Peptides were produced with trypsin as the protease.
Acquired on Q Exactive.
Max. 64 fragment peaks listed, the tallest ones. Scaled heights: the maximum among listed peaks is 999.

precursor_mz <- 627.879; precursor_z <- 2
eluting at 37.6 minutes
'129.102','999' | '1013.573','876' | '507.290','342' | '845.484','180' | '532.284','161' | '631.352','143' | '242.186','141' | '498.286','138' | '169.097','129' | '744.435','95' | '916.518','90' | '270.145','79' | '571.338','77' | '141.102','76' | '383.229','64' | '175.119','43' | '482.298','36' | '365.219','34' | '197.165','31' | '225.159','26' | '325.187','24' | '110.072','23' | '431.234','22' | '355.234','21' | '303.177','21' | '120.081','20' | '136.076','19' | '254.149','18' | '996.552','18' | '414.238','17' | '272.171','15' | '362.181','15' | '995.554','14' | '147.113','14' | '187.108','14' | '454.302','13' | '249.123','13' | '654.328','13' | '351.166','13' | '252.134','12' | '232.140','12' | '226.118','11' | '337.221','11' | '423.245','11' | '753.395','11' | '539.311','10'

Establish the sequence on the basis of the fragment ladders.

Precursor: m/z 627.879; charge: 2+; neutral mass: 1253.743 Da.

We read the y series from the C-terminus, starting from water plus a proton (19.018):
y1 175.119: +156.101 = R
y2 232.140: +57.021 = G
y3 303.177: +71.037 = A
y4 431.234: +128.057 = Q
y5 532.284: +101.050 = T
y6 631.352: +99.068 = V
y7 744.435: +113.083 = L/I
y8 845.484: +101.049 = T
y9 916.518: +71.034 = A
y10 1013.573: +97.055 = P
End of the y ladder to MH+: 241.18 = a gap, perhaps K + L/I

These singly charged ions give only part of the sequence: [gap 241.18]PATLVTQAGR. Each L may be isoleucine.

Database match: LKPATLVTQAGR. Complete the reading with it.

241.18: LK, 241.179 by calculation
Total: 1253.746 Da calculated, 1253.743 Da from the precursor.

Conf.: 0.99
Peak labels:
141.102,internal PA-CO
169.097,internal PA
175.119,y1
225.159,b2-NH3
232.140,y2
242.186,b2
252.134,internal PAT-H2O
270.145,internal PAT
303.177,y3
383.229,internal PATL
414.238,y8-H2O²⁺
423.245,y8²⁺
431.234,y4
482.298,internal PATLV
498.286,y10-H2O²⁺
507.290,y10²⁺
532.284,y5
571.338,y11²⁺
631.352,y6
744.435,y7
845.484,y8
916.518,y9
995.554,y10-H2O
996.552,y10-NH3
1013.573,y10